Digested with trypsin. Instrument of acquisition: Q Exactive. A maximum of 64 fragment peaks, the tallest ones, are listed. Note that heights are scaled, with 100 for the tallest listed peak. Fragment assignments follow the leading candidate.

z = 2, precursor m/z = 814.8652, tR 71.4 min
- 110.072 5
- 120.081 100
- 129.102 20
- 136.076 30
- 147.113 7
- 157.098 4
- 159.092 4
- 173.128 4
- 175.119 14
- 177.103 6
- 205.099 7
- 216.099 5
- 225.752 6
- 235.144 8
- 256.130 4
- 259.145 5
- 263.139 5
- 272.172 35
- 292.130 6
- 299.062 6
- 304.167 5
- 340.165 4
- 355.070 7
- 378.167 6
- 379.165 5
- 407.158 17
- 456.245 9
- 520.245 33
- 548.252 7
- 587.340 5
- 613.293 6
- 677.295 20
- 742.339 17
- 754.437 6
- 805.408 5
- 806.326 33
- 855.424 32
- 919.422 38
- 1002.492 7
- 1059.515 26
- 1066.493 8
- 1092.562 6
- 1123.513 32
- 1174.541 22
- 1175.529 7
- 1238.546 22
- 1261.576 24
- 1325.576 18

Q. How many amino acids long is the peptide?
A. It contains 14 residues.

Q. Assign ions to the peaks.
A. 120.081 Imm-F, 129.102 a2, 157.098 b2, 175.119 y1, 177.103 internal GF-CO, 205.099 internal GF, 272.172 y2, 292.130 internal GFS, 304.167 b3, 407.158 internal GFSD, 548.252 y4, 613.293 y5-CH4SO, 677.295 y5, 742.339 y6-CH4SO, 855.424 y7-CH4SO, 919.422 y7, 1002.492 y8-CH4SO, 1059.515 y9-CH4SO, 1066.493 y8, 1123.513 y9, 1174.541 y10-CH4SO, 1238.546 y10, 1261.576 y11-CH4SO, 1325.576 y11

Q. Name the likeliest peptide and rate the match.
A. VGFSDGFLEEM[Oxidation]EPR 0.99